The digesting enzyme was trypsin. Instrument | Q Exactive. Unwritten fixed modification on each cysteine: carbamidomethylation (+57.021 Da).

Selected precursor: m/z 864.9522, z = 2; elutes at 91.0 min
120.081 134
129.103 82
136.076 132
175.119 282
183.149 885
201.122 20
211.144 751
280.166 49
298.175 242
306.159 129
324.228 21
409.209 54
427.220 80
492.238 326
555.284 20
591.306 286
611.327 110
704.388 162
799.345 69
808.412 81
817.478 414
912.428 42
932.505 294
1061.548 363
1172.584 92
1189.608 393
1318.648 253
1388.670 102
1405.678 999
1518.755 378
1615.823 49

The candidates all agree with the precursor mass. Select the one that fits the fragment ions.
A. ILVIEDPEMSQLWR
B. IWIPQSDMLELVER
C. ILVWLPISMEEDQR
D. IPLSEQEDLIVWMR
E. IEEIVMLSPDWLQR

Chosen: D (IPLSEQEDLIVWMR).

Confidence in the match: very strong
Peak annotations:
  175.119 y1
  306.159 y2
  492.238 y3
  591.306 y4
  704.388 y5
  817.478 y6
  932.505 y7
  1061.548 y8
  1189.608 y9
  1318.648 y10
  1405.678 y11
  1518.755 y12
  1615.823 y13
  808.412 y13(2+)
  211.144 b2
  324.228 b3
  912.428 b8
  1172.584 y9-17
  183.149 a2
  201.122 internal LS
  280.166 internal PLS-18
  298.175 internal PLS
  427.220 internal PLSE